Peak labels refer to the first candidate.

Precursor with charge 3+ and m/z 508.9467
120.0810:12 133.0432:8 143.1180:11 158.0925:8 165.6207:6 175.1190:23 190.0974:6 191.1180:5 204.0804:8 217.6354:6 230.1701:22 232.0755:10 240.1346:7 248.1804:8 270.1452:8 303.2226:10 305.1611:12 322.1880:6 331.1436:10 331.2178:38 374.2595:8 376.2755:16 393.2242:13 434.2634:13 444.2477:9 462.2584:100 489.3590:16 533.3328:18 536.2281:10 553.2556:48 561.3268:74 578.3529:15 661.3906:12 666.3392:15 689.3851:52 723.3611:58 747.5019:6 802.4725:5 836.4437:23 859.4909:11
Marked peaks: 175.1190 -> y1, 322.1880 -> y2, 393.2242 -> y3, 553.2556 -> y4, 666.3392 -> y5, 723.3611 -> y6, 836.4437 -> y7, 331.2178 -> b1, 462.2584 -> b2, 561.3268 -> b3, 689.3851 -> b4, 802.4725 -> b5, 859.4909 -> b6, 158.0925 -> y1-NH3, 305.1611 -> y2-NH3, 536.2281 -> y4-NH3, 444.2477 -> b2-H2O, 303.2226 -> a1, 434.2634 -> a2, 533.3328 -> a3, 661.3906 -> a4, 204.0804 -> int(C[+57.0215]A-CO), 232.0755 -> int(C[+57.0215]A), 331.1436 -> int(GIC[+57.0215]), 120.0810 -> imm. F, 133.0432 -> imm. C(cam), 230.1701 -> whole tag
Sequence: [+229.1629]-TMVQLGIC[+57.0215]AFR
Certainty: 99%
PTMs: a TMT 6/10/11-plex tag on the N-terminus and carbamidomethylation on C8
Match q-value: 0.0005
Measured neutral mass: 1523.818 Da
Order not shown by the fragments: none

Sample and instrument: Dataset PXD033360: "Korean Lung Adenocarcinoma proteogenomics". Sample from Homo sapiens. Protease used: trypsin. Instrument = Q Exactive; fragmentation = HCD.